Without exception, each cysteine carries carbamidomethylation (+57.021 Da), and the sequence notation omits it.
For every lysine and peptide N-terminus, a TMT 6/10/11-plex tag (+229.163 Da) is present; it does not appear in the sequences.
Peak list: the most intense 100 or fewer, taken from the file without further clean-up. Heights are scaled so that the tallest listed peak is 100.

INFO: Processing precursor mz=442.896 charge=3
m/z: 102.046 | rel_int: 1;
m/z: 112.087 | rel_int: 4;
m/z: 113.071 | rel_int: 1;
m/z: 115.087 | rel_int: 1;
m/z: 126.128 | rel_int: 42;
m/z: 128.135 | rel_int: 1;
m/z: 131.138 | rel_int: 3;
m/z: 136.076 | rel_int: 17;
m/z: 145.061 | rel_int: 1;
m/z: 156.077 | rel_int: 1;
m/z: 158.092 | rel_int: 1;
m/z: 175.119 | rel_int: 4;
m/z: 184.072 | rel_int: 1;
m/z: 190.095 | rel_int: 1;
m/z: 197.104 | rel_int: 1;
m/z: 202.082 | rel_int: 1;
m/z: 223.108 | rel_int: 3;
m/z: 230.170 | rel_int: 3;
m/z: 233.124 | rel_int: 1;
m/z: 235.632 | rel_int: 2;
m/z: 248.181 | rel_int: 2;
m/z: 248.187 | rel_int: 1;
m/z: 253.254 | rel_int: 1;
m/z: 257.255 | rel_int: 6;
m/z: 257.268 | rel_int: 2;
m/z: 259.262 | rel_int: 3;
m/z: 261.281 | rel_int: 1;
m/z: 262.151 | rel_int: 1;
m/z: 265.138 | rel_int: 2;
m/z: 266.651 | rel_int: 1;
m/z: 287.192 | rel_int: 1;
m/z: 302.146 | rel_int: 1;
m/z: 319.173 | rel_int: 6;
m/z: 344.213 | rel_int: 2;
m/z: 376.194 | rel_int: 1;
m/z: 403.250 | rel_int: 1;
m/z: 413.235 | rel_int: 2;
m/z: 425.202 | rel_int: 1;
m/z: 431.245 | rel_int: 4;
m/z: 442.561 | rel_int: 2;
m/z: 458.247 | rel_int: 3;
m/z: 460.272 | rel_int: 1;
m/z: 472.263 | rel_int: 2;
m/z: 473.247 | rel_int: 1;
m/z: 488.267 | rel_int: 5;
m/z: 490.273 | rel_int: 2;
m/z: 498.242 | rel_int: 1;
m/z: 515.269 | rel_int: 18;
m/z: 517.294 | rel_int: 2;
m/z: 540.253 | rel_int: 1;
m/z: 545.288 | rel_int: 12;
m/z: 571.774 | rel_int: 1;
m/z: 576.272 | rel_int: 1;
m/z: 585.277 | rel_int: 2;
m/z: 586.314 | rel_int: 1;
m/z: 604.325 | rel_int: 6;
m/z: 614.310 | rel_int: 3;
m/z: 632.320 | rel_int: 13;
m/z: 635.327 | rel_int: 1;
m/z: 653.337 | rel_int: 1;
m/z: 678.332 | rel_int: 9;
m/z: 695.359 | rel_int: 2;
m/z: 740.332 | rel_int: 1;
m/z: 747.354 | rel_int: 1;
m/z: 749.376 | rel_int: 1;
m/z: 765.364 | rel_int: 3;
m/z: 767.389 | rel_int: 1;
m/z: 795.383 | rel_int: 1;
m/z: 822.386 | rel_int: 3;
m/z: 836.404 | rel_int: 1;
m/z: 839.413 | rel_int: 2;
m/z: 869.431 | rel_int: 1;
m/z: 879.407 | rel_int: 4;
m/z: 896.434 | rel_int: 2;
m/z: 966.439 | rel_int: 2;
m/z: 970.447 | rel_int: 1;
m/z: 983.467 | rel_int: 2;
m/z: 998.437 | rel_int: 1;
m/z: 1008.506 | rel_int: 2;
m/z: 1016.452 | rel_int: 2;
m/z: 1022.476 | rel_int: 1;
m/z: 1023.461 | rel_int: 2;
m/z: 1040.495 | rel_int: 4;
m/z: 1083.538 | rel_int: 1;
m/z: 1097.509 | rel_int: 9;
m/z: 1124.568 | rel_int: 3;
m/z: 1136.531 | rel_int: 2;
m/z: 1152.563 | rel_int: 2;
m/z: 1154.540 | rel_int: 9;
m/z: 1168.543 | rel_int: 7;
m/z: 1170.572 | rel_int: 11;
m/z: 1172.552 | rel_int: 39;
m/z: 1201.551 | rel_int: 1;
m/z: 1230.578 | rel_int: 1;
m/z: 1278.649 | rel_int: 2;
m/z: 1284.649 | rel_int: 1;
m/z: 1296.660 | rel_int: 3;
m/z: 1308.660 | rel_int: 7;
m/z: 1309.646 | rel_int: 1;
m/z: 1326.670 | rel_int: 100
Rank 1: GGSGGSYGRGSR
Certainty: 0.99
Calculated monoisotopic mass: 1325.6639 Da | Explained intensity: 67% | Bond coverage: 10 of 11 | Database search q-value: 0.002
Peak labels:
precursor: 1326.67
tag reporter: 126.13
y5-NH3: 515.27
immonium Y: 136.08
b6: 632.32
b5: 545.29
y6-NH3: 678.33
a6: 604.33
y3: 319.17
b4: 488.27
y11: 1040.50
y1: 175.12
y9-NH3: 879.41
immonium R-NH3: 112.09
b3: 431.25
b6-H2O: 614.31
a11: 1124.57
tag reporter: 131.14
y8-NH3: 822.39
y7-NH3: 765.36
cleaved tag: 230.17
y4-NH3: 458.25
a5: 517.29
y9: 896.43
b3-H2O: 413.24
b11: 1152.56
y10: 983.47
y10-NH3: 966.44
b9: 1008.51
y6: 695.36
y11-NH3: 1023.46
y8: 839.41
b2: 344.21
a3: 403.25
internal-GSG: 202.08
y3-NH3: 302.15
a4: 460.27
y1-NH3: 158.09
b7: 795.38
y2: 262.15
y11-H2O: 1022.48
b1: 287.19
internal-GSG-H2O: 184.07
a7: 767.39
tag reporter: 128.14
y5^2: 266.65

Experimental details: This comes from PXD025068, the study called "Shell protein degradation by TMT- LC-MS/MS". Organism of origin: Spondylus gaederopus. Sample conditions: material: shell powder; extract: intracrystalline proteins, acid-soluble and acid-insoluble matrix combined; treatment: artificial ageing by heating at 110 °C; tmt channels: heating times 0, 1, 2, 4, 8, 16, 24, 48, 96, 240 h plus blank. Digestion of the proteins employed trypsin. Tandem mass spectra were obtained on Q Exactive HF.